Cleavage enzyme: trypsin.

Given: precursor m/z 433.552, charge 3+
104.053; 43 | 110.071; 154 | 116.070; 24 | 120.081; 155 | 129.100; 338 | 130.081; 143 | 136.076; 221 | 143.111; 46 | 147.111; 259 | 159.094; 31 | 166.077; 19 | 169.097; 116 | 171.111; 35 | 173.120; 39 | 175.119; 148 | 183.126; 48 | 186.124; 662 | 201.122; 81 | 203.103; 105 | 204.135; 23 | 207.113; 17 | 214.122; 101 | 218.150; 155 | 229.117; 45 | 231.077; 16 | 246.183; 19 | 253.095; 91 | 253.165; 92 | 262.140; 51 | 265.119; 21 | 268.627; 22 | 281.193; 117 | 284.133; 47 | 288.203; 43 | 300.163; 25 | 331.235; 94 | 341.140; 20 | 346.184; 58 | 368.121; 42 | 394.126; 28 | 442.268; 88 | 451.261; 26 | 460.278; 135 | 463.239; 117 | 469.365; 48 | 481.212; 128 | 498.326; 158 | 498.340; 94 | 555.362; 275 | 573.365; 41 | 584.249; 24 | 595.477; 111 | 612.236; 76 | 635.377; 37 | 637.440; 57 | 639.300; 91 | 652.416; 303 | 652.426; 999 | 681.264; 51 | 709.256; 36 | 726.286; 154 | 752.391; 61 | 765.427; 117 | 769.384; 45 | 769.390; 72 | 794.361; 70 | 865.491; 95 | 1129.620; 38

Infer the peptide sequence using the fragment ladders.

The uncharged mass of the precursor at m/z 433.552 (3+) is 1297.634 Da.

Take water plus a proton (19.018) as the start and read the y series from the C-terminus:
y1 147.111: +128.093 = K
y2 218.150: +71.039 = A
y3 331.235: +113.085 = L/I
y4 460.278: +129.043 = E
y5 573.365: +113.087 = L/I
Last y -> MH+ (whole peptide): 725.28 = unidentified residues

Stepping through the b ions from the N-terminus, beginning from a proton (1.007):
b2 229.117: +228.110 = maybe D + L/I, or E + V, or M + P; order not shown
b4 481.212: +252.095 = maybe D + H; order not shown
b5 612.236: +131.024 = M
b6 726.286: +114.050 = N

From these steps alone: [228.110][252.095]MNLELAK. L is written for L/I.

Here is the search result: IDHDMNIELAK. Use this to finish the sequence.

- ID: calculated 228.111, observed 228.110
- HD: calculated 252.086, observed 252.095
Total: 1297.634 Da calculated, 1297.634 Da from the precursor.

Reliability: 99%
Fragment assignments:
104.05 imm M
110.07 imm H
147.11 y1
201.12 a2
218.15 y2
229.12 b2
331.24 y3
368.12 int DHD
442.27 y4-H2O
460.28 y4
481.21 b4
573.37 y5
584.25 a5
612.24 b5
709.26 b6-NH3
726.29 b6